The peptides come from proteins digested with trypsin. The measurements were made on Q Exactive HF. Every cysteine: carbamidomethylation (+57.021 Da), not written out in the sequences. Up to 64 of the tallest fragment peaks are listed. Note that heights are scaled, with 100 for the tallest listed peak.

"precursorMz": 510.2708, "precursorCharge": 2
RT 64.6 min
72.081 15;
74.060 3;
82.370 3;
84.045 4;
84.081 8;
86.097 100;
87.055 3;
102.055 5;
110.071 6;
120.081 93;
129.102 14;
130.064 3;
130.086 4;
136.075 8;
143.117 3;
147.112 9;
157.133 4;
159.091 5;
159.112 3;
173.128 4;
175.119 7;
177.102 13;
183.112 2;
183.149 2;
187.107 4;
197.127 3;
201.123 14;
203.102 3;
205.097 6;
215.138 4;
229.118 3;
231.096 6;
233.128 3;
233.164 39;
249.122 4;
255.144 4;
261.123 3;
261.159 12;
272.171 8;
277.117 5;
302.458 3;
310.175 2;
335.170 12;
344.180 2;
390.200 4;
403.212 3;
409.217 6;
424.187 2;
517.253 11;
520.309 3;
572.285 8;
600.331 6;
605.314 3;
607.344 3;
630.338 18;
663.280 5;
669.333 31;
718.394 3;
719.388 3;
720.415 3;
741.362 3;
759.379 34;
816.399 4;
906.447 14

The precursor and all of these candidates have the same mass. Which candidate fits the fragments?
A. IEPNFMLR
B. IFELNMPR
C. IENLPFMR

B. Looking at matched b and y ions, we get 2 for A, 9 for B and 2 for C.

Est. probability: 0.99
Fragment assignments: 84.045 -> imm E-H2O, 86.097 -> imm L/I, 87.055 -> imm N, 102.055 -> imm E, 120.081 -> imm F, 175.119 -> y1, 233.164 -> a2, 249.122 -> int FE-CO, 255.144 -> y2-NH3, 261.159 -> b2, 272.171 -> y2, 277.117 -> int FE, 390.200 -> b3, 403.212 -> y3, 517.253 -> y4, 630.338 -> y5, 741.362 -> y6-H2O, 759.379 -> y6, 906.447 -> y7
Further peaks fit a co-eluting peptide: GFFPYYAR, 2+, precursor 510.75. Ions: 205.097 -> b2, 409.217 -> y3, 572.285 -> y4, 669.333 -> y5, 816.399 -> y6